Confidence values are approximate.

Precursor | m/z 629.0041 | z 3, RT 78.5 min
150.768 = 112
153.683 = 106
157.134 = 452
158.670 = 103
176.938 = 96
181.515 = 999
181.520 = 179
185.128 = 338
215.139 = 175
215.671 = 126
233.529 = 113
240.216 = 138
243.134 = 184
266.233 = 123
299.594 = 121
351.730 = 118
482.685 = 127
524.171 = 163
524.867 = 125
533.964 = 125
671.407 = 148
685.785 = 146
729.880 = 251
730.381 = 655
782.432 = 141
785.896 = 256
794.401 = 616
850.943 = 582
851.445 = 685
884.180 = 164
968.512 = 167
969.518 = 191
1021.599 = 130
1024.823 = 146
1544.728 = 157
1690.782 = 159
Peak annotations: 157.134 -> a2; 185.128 -> b2; 729.880 -> y11++; 782.432 -> y6; 794.401 -> y12++; 850.943 -> y13++; 851.445 -> y13++ 13C; 968.512 -> y7; 969.518 -> y7 13C
Putative IDs:
1) ALIEFETLWHQAWIK, good, 90%
Molecular formula: C92H133N21O22
Mass error: -1.6 ppm
Share of listed intensity explained: 40%
Cleavages seen: 5 of 14
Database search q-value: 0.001
Protein match: Dynein gamma chain, flagellar outer arm (ODA2, Q39575)
Position in protein: 619-633
Species: Chlamydomonas reinhardtii
Neutral mass: 1883.990 Da

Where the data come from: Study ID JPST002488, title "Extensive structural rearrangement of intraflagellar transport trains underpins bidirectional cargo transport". Sampled organism(s): Chlamydomonas reinhardtii. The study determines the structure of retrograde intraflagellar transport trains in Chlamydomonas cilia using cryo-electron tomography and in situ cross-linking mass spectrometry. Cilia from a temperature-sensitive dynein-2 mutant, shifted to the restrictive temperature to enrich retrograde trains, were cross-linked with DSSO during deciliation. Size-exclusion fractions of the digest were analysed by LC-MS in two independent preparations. Proteins were digested with trypsin. Acquisition was done on Orbitrap Eclipse.